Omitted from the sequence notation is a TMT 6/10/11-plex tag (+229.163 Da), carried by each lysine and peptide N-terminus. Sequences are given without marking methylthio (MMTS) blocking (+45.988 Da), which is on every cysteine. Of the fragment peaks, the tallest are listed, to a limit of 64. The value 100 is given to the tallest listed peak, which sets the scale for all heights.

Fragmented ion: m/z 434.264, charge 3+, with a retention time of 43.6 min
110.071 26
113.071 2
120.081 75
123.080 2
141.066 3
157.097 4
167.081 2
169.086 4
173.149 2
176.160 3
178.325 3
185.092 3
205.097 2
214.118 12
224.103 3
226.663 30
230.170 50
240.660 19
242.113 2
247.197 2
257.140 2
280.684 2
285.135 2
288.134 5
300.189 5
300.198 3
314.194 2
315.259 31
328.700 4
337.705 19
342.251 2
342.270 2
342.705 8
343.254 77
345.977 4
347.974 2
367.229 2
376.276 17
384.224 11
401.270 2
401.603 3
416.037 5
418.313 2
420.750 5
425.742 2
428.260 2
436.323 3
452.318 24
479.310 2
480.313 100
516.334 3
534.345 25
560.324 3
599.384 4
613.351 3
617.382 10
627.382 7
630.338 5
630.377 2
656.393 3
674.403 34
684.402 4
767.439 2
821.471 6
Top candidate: IHFGT(-h2o)TGK
Chance of being right: 90%
Modifications: dehydration on T5
Calculated mass: 1299.7705 Da
Intensity explained: 85%
Cleavages seen: 6 of 7
Identified fragments:
110.071 26 imm H
113.071 2 internal GT(-h2o)-CO
120.081 75 imm F
123.080 2 unassigned
141.066 3 internal GT(-h2o)
157.097 4 internal T(-h2o)T-CO
167.081 2 internal T(-h2o)T-H2O
169.086 4 unassigned
173.149 2 unassigned
176.160 3 unassigned
178.325 3 unassigned
185.092 3 internal T(-h2o)T
205.097 2 internal FG
214.118 12 unassigned
224.103 3 internal GT(-h2o)T-H2O
226.663 30 unassigned
230.170 50 tag ion
240.660 19 b2++
242.113 2 internal GT(-h2o)T
247.197 2 unassigned
257.140 2 internal HF-CO
280.684 2 unassigned
285.135 2 internal HF
288.134 5 internal FGT(-h2o)
300.189 5 y4-H2O++
300.198 3 unassigned
314.194 2 b3++
315.259 31 a1+
328.700 4 y5-H2O++
337.705 19 y5++
342.251 2 unassigned
342.270 2 unassigned
342.705 8 b4++
343.254 77 b1+
345.977 4 unassigned
347.974 2 unassigned
367.229 2 unassigned
376.276 17 y1+
384.224 11 b5++
401.270 2 unassigned
401.603 3 unassigned
416.037 5 unassigned
418.313 2 unassigned
420.750 5 unassigned
425.742 2 b6-H2O++
428.260 2 precursor-H2O+++
436.323 3 unassigned
452.318 24 a2+
479.310 2 unassigned
480.313 100 b2+
516.334 3 y3-H2O+
534.345 25 y3+
560.324 3 unassigned
599.384 4 a3+
613.351 3 unassigned
617.382 10 y4+
627.382 7 b3+
630.338 5 unassigned
630.377 2 unassigned
656.393 3 y5-H2O+
674.403 34 y5+
684.402 4 b4+
767.439 2 b5+
821.471 6 y6+

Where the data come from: Species: Mus musculus. Experimental condition: strain: C57BL/6J; material: quadriceps muscle; extract: TiO2 phosphopeptide enrichment (acetyl-lysine flow-through); sex: male; mixed groups: young, aged, aged + Corylin, pooled reference. Proteins were digested with trypsin. Data acquired on Orbitrap Fusion Lumos.